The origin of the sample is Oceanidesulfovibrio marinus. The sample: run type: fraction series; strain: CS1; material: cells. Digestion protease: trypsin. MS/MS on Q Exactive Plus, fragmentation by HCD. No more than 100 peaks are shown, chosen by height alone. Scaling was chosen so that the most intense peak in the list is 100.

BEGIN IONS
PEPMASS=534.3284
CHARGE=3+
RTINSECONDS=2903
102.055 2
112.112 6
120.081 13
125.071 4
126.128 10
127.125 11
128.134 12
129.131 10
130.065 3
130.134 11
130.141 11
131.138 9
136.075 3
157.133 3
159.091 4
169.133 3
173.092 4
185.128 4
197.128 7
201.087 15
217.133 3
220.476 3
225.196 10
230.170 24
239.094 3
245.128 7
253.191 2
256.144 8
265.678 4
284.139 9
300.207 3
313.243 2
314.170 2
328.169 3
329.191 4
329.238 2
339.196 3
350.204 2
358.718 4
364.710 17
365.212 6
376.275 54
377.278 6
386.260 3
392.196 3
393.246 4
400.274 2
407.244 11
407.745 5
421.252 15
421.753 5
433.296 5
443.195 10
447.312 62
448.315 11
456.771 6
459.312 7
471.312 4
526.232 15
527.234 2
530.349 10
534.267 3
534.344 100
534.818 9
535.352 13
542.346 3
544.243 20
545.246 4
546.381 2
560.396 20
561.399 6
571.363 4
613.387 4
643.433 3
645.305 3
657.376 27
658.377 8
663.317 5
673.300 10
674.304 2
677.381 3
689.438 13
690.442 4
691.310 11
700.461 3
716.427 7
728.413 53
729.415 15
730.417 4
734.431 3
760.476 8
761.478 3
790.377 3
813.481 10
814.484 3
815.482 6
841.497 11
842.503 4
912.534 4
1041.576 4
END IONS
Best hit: [+229.1629]-VAAAN[+0.9840]ALAELAK[+229.1629] (confidence 99%)
Chemical formula: C66[13C]8H127N15[15N]2O21
Calculated mass: 1599.9602 Da
Precursor mass error: +2.0 ppm
Bonds covered: 11 of 11
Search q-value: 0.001
Precursor neutral mass: 1599.963 Da
Explained peaks: 102.055 [imm. E], 126.128 [reporter ion], 127.125 [reporter ion], 128.134 [reporter ion], 129.131 [reporter ion], 130.134 [reporter ion], 130.141 [reporter ion], 131.138 [reporter ion], 230.170 [whole tag], 314.170 [int(LAE)], 329.238 [b1], 376.275 [y1], 377.278 [y1 isotope], 400.274 [b2], 447.312 [y2], 448.315 [y2 isotope], 471.312 [b3], 542.346 [b4], 560.396 [y3], 561.399 [y3 isotope], 657.376 [b5], 658.377 [b5 isotope], 689.438 [y4], 690.442 [y4 isotope], 728.413 [b6], 729.415 [b6 isotope], 730.417 [b6 2nd isotope], 760.476 [y5], 761.478 [y5 isotope], 841.497 [b7], 842.503 [b7 isotope], 912.534 [b8], 1041.576 [b9]